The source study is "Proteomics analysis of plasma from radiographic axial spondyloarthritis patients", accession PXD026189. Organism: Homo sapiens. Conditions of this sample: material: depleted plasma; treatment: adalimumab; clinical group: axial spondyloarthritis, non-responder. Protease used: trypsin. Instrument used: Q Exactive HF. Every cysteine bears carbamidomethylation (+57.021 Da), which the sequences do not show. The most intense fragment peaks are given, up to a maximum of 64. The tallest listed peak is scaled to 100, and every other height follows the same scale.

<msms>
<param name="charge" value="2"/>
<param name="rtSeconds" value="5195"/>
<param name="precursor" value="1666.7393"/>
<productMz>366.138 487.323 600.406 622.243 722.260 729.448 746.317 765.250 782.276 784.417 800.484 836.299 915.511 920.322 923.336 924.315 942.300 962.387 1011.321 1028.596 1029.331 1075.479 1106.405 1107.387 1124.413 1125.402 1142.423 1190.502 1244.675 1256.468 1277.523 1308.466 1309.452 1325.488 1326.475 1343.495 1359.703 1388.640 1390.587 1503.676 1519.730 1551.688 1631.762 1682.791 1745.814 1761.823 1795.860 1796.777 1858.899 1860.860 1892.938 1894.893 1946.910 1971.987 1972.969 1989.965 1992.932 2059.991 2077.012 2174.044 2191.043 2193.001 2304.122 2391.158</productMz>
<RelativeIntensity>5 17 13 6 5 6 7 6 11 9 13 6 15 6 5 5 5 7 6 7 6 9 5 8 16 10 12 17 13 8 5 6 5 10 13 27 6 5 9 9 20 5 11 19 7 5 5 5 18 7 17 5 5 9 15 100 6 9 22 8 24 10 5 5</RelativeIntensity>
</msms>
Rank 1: SDFASNCCSINSPPLYCDSEIDAELKNIL [99%]
Calculated mass: 3331.4683 Da; Mass error: -1.3 ppm; Intensity explained: 70%; From protein: Vitamin D-binding protein (GC, P02774); Location: 446-474; Taxon: Homo sapiens; Observed mass: 3331.464 Da; Specificity: one end was not made by the enzyme
Matched peaks: 487.323 y(4), 600.406 y(5), 729.448 y(6), 800.484 y(7), 915.511 y(8), 1028.596 y(9), 1244.675 y(11), 1359.703 y(12), 1519.730 y(13), 1682.791 y(14), 1795.860 y(15), 1892.938 y(16), 1989.965 y(17), 2077.012 y(18), 2191.043 y(19), 2304.122 y(20), 2391.158 y(21), 622.243 b(6), 782.276 b(7), 942.300 b(8), 1029.331 b(9), 1142.423 b(10), 1256.468 b(11), 1343.495 b(12), 1971.987 y(17)-H2O, 1972.969 y(17)-NH3, 2059.991 y(18)-NH3, 2174.044 y(19)-NH3, 765.250 b(7)-NH3, 1011.321 b(9)-H2O, 1124.413 b(10)-H2O, 1125.402 b(10)-NH3, 1325.488 b(12)-H2O, 1326.475 b(12)-NH3, 746.317 internal PPLYCD